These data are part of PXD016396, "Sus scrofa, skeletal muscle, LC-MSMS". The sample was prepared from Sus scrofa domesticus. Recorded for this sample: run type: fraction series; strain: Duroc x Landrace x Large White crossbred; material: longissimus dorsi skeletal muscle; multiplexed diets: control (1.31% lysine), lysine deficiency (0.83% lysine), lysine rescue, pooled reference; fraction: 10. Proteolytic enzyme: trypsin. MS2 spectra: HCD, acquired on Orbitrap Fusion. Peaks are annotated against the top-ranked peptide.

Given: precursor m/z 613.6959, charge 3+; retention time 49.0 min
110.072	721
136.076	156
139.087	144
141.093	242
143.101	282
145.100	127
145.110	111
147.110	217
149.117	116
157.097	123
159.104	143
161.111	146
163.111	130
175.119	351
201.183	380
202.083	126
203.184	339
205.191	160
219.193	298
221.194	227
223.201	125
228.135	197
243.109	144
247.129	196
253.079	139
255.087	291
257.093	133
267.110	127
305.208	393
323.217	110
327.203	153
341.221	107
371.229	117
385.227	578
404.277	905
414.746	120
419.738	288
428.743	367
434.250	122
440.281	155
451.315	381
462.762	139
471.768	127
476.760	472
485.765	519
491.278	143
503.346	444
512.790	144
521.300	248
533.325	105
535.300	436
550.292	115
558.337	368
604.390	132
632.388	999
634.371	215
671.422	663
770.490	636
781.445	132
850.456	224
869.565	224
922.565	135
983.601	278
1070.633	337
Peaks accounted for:
immonium H: 110.072
int. VG: 157.097
y1: 175.119
int. SN: 202.083
int. IN: 228.135
int. EH: 267.110
int. VIN: 327.203
int. INL: 341.221
b4 2+: 385.227
b1: 404.277
b5-H2O 2+: 419.738
b5 2+: 428.743
b6-H2O 2+: 476.760
b6 2+: 485.765
b2: 503.346
b7 2+: 535.300
y5: 558.337
a3: 604.390
b3: 632.388
y6: 671.422
y7: 770.490
y8: 869.565
y9: 983.601
y10: 1070.633
Likeliest peptide: (itraq8)-VVEHSNVVINLVGR, near certain, 99%
Molecular formula: C74[13C]7H139N24[15N]O23
Theoretical neutral mass: 1838.0681 Da
Error: -1.2 ppm
Stretches of unproven order: N10-G13